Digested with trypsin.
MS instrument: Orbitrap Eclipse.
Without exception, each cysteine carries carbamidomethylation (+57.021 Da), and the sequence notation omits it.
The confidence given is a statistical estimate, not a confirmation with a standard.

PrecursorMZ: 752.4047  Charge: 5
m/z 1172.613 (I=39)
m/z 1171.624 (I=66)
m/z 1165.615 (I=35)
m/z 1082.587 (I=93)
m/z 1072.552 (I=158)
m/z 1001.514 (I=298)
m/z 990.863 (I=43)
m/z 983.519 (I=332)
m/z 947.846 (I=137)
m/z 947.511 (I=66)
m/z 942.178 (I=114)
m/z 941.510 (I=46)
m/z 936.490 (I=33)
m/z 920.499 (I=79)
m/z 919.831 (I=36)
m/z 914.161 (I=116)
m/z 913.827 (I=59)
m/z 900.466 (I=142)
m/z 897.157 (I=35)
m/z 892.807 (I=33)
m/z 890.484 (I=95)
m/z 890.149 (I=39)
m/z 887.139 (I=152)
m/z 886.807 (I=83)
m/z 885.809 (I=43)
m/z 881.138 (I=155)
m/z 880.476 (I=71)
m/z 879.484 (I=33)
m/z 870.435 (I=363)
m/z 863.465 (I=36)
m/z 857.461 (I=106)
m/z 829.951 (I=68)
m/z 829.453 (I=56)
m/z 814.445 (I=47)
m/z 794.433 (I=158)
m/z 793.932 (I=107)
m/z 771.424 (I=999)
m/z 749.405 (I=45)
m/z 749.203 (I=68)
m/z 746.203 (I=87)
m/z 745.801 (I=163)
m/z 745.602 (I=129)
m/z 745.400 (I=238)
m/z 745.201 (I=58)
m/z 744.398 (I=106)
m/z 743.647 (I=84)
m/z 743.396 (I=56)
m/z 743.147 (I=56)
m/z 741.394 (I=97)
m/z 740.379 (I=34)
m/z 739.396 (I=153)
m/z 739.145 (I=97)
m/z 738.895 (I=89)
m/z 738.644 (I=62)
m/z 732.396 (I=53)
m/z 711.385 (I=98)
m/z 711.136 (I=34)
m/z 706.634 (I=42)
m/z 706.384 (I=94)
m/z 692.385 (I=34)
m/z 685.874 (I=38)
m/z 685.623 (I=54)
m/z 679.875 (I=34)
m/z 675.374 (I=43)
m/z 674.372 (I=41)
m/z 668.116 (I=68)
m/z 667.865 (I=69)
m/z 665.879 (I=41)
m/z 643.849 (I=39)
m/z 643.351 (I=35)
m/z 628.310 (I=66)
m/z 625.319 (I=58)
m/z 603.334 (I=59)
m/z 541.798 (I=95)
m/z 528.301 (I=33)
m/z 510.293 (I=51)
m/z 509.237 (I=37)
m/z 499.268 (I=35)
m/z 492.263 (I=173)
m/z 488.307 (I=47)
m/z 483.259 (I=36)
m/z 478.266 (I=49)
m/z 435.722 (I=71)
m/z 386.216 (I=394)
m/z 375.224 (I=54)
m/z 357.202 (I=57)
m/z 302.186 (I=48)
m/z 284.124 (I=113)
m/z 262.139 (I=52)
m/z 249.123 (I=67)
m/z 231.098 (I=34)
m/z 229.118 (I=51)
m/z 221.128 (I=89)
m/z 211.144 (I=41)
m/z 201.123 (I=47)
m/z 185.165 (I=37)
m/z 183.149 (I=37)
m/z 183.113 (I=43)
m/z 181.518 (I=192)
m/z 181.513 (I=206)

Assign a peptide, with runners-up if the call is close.
TFLHELELVFTVPHLEKDPLVEVATEPADLLDK
Probability: 0.99
Alternative assignments: -

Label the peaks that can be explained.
{"183.113": "internal TV-H2O", "183.149": "internal PL-CO", "201.123": "internal TV", "211.144": "internal PL", "221.128": "a2", "229.118": "internal VE", "231.098": "internal TE", "249.123": "b2", "262.139": "y2", "284.124": "internal PAD", "375.224": "y3", "386.216": "y7(2+)", "435.722": "b7(2+)", "483.259": "b8-H2O(2+)", "488.307": "y4", "492.263": "b8(2+)", "499.268": "b4", "509.237": "internal HELE", "510.293": "internal PADLL", "541.798": "b9(2+)", "603.334": "y5", "625.319": "internal PADLLD", "628.310": "b5", "674.372": "y6", "706.384": "b12-H2O(2+)", "741.394": "b6", "749.405": "b19(3+)", "771.424": "y7", "870.435": "b7", "892.807": "y24(3+)", "900.466": "y8", "919.831": "b24(3+)", "983.519": "b8", "1001.514": "y9", "1072.552": "y10", "1082.587": "b9", "1171.624": "y11"}

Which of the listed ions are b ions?
b2, b4, b5, b6, b7, b8, b9, b19 and b24.

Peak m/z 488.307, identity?
The peak at m/z 488.307 is the ion y4, which here means the last 4 residues (LLDK), charge 1+.

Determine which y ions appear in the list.
y2, y3, y4, y5, y6, y7, y8, y9, y10, y11 and y24.

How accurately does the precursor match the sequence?
Calculated m/z 752.4046 implies an error of +0.1 ppm.